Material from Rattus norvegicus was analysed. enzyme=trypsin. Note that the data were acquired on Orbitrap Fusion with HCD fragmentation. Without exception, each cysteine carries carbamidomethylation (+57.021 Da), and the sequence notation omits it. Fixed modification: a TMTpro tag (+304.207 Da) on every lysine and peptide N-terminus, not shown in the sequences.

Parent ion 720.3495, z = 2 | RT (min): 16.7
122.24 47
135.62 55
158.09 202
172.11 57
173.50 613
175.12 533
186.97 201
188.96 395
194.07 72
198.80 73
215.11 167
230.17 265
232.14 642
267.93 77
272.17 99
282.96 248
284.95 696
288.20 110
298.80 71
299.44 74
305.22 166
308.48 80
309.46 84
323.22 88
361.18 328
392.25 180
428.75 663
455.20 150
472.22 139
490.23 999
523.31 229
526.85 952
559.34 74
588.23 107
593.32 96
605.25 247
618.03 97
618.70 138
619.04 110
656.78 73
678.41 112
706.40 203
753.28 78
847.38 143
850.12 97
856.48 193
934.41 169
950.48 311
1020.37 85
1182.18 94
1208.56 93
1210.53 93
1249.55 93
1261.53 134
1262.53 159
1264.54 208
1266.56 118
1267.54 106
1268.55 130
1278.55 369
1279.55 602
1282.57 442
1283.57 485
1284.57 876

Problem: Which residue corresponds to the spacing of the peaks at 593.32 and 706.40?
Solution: Gap: 113.08 | Match: leucine or isoleucine (L/I) | Residue mass: 113.08

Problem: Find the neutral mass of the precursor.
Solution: Mass (neutral) 1438.684 Da, computed as (m/z − 1.00728) × 2.

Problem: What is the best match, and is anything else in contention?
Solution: SNSLEDEEGR
Estimated probability: 0.99
Also possible: none

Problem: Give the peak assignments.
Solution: [(490.23, "y4"), (232.14, "y2"), (175.12, "y1"), (361.18, "y3"), (950.48, "b6"), (605.25, "y5"), (706.40, "b4"), (158.09, "y1-NH3"), (392.25, "b1"), (934.41, "y8"), (215.11, "y2-NH3"), (305.22, "whole tag"), (847.38, "y7"), (472.22, "y4-H2O"), (678.41, "a4"), (588.23, "y5-NH3"), (593.32, "b3"), (1208.56, "b8")]

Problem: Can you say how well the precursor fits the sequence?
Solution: With a calculated m/z of 720.3503, the error comes to -1.1 ppm.

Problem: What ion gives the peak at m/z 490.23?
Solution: That peak, m/z 490.23, is y4: the last 4 residues (EEGR), charge 1+.